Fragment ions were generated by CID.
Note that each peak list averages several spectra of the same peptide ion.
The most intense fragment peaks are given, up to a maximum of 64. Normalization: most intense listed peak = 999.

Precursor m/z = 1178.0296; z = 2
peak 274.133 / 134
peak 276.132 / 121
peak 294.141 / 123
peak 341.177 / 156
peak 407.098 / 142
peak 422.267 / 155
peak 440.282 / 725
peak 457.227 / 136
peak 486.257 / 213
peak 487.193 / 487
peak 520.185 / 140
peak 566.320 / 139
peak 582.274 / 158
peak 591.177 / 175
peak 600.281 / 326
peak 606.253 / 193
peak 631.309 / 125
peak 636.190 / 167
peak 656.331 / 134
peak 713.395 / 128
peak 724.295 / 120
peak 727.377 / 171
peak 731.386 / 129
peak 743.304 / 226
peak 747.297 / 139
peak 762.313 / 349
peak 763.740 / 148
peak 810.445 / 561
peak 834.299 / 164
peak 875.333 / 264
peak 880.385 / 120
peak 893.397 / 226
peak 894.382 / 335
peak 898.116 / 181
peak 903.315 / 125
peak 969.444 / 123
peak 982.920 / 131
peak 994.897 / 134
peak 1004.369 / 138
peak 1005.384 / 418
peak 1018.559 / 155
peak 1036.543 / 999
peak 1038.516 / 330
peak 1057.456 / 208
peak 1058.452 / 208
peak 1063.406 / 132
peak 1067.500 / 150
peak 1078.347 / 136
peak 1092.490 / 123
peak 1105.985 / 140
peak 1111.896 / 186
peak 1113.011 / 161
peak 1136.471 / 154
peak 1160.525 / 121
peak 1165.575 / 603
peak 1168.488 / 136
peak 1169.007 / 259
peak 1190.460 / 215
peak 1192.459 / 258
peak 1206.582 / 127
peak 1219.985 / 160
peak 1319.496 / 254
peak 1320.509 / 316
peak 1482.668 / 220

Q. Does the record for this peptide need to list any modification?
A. Yes, the peptide has carbamidomethylation on C6 and carbamidomethylation on C15.

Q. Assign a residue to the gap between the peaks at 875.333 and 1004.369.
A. They sit 129.036 apart, and that matches glutamate (E) (residue mass 129.043).

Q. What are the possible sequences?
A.
- EIDELC[Carbamidomethyl]DEWEPEPLC[Carbamidomethyl]PPVK	secure

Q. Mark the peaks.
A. 1036.54 -> y9, 440.28 -> y4, 1165.58 -> y10, 810.45 -> y7, 487.19 -> b4, 600.28 -> b5, 1320.51 -> b10 13C, 875.33 -> b7, 1169.01 -> p-H2O(2+), 1319.50 -> b10, 1190.46 -> b9, 591.18 -> internal C[Carbamidomethyl]DEW, 582.27 -> b5-H2O, 422.27 -> y4-H2O, 1004.37 -> b8, 713.40 -> y6

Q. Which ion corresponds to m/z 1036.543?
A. Ion: y9. m/z: 1036.543. Corresponds to the last 9 residues (PEPLCPPVK), charge 1+.

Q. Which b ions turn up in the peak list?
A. b4, b5, b7, b8, b9 and b10.